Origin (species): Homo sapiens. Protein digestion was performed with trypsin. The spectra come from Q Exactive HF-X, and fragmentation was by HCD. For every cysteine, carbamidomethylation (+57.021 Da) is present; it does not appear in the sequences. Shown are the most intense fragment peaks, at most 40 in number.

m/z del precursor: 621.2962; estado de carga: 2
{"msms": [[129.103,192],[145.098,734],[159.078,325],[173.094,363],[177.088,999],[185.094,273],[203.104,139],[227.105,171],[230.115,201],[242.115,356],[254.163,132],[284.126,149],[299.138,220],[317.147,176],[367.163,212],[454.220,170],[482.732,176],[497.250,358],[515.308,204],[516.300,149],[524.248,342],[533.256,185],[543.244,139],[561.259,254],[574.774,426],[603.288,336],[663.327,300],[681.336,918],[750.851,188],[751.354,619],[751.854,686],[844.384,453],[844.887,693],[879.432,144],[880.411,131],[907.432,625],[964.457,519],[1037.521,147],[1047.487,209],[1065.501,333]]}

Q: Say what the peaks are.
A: y2 +TG 177.088, y6 561.259, b2 +RP 254.163, b5 +GGE 497.250, b7 +PS 681.336, b9 +PE 907.432, b9^2 454.220, b10 +G 964.457, b10^2 482.732, b11 +T 1065.501, b11^2 533.256, y2-H2O 159.078, y4-H2O 317.147, y6-H2O 543.244, b7-H2O 663.327, b11-H2O 1047.487, b11-H2O^2 524.248, b12-H2O^2 574.774, a9 879.432, internal PS 185.094, internal TT 203.104, internal EP 227.105, internal GEP 284.126

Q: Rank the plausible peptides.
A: RPGGEPSPEGTTG
Probability correct: 99%

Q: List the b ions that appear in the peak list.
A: b2, b5, b7, b9, b10 and b11.

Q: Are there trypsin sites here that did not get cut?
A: Zero.

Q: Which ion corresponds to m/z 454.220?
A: m/z 454.220 corresponds to b9^2, i.e. the first 9 residues (RPGGEPSPE), charge 2+.